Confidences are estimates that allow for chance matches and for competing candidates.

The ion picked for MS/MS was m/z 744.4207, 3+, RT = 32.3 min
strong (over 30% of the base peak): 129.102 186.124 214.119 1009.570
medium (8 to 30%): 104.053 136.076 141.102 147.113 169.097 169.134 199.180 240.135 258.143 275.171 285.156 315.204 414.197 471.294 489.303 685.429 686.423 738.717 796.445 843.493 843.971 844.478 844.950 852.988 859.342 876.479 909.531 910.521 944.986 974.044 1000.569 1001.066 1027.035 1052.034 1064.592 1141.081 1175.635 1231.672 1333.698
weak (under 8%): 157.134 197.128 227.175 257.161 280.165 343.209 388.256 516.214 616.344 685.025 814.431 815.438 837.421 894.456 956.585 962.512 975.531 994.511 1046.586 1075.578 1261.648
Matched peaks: 186.12 a2, 1009.57 y18(2+), 214.12 b2, 129.10 y1-H2O, 685.43 y6, 844.48 y15-NH3(2+), 843.49 y8, 974.04 y17(2+), 909.53 y16(2+), 285.16 b3, 1001.07 y18-NH3(2+), 796.45 y14(2+), 414.20 b4, 852.99 y15(2+), 489.30 y4, 275.17 y2, 147.11 y1, 258.14 y2-NH3, 199.18 IL-CO internal, 471.29 y4-H2O, 169.13 PV-CO internal, 1000.57 y18-H2O(2+), 136.08 imm(Y), 388.26 y3, 197.13 PV internal, 257.16 a3, 956.59 y9, 227.18 IL internal
Interpretation: NVAEILYRQTSIGTPVTIQK
Confidence: 99%
PTMs: none; Formula: C99H167N27O31; Calculated monoisotopic mass: 2230.2321 Da; Precursor mass error: +3.6 ppm; Explained intensity: 63%; Cleavages seen: 12 of 19; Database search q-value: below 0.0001; Protein: ErfK/YbiS/YcfS/YnhG family protein (Amuc_0820, B2UQB8); Residues: 200-219; Taxon: Akkermansia muciniphila; Precursor neutral mass: 2230.240 Da

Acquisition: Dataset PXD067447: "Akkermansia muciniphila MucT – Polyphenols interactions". Material from Akkermansia muciniphila ATCC BAA-835 was analysed. Conditions of this sample: strain: MucT (ATCC BAA-835); material: cells; medium: basal medium; treatment: vehicle control; time: 21 h. Peptides were generated by digestion with trypsin. Instrument used: Orbitrap Exploris 480. Fragmentation used: HCD.